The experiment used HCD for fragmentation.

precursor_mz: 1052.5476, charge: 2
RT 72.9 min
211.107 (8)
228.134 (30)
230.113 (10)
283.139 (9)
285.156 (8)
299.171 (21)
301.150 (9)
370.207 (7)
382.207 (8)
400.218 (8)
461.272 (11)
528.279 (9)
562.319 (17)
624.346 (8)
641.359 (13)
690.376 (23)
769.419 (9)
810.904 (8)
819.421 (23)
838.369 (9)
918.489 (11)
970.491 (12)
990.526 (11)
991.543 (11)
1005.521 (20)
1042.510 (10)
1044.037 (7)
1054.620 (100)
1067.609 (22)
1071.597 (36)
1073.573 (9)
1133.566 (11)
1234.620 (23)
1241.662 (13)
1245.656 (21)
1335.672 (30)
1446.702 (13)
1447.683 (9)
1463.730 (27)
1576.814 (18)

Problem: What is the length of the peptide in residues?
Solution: Residues: 21.

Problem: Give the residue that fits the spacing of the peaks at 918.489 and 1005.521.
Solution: The residue matching the gap of 87.032 is serine (S), residue mass 87.032.

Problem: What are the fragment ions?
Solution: {"b2-17": 211.107, "b2": 228.134, "internal TQ": 230.113, "internal QAT-18": 283.139, "b3": 299.171, "internal QAT": 301.150, "internal QLQ": 370.207, "b4-18": 382.207, "b4": 400.218, "y5": 461.272, "b5": 528.279, "y6": 562.319, "b6": 641.359, "y8": 690.376, "b7": 769.419, "y9": 819.421, "y10": 918.489, "y11": 1005.521, "parent-17(2+)": 1044.037, "y13": 1234.620, "y14": 1335.672, "y15-17": 1446.702, "y15": 1463.730, "y16": 1576.814}

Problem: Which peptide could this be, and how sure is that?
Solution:
1. VQATQLQTTQSVEGATGSAVK (confidence 99%)

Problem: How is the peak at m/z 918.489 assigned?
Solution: The identity of the m/z 918.489 peak is y10: the last 10 residues (VEGATGSAVK), charge 1+.

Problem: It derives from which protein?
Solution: Ubiquitin-associated protein 2-like (UBAP2L, Q14157), residues 624 to 644.